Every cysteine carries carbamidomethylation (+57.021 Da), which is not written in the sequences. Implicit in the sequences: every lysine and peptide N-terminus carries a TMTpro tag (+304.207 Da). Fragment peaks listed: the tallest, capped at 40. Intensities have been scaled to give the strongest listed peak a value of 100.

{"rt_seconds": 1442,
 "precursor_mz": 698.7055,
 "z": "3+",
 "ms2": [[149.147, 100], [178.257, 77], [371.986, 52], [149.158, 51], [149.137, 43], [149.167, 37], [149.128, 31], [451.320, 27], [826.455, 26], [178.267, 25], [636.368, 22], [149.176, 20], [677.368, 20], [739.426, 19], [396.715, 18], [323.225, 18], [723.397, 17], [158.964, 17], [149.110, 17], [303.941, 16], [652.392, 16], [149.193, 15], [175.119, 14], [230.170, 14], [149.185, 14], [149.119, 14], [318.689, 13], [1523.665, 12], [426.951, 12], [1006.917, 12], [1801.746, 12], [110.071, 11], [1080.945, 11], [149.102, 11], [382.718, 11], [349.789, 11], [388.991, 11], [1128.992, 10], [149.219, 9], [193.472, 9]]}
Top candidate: ALM[+15.9949]SSSQATASSSNK (confidence 0.90)
Mods: oxidation on M3
Molecular formula: C73[13C]14H150N20[15N]4O32S
Explained intensity: 17%
Backbone bonds with an ion: 6 of 14
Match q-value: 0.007
Measured neutral mass: 2093.095 Da
Stretches of unproven order: A1-M3, S5-A10, S13-N14
Assigned peaks: 451.320: y1; 636.368: b3; 652.392: y3; 677.368: parent-CH4SO 3+; 723.397: b4; 739.426: y4; 826.455: y5

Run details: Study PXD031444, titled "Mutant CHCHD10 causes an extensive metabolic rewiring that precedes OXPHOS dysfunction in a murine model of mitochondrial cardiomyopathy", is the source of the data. The sample was prepared from Mus musculus. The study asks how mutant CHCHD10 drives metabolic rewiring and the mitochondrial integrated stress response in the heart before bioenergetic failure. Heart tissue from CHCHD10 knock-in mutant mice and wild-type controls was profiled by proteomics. Conditions of this sample: material: heart. Enzyme: trypsin. The measurements used Orbitrap Fusion Lumos as the mass spectrometer and HCD for fragmentation.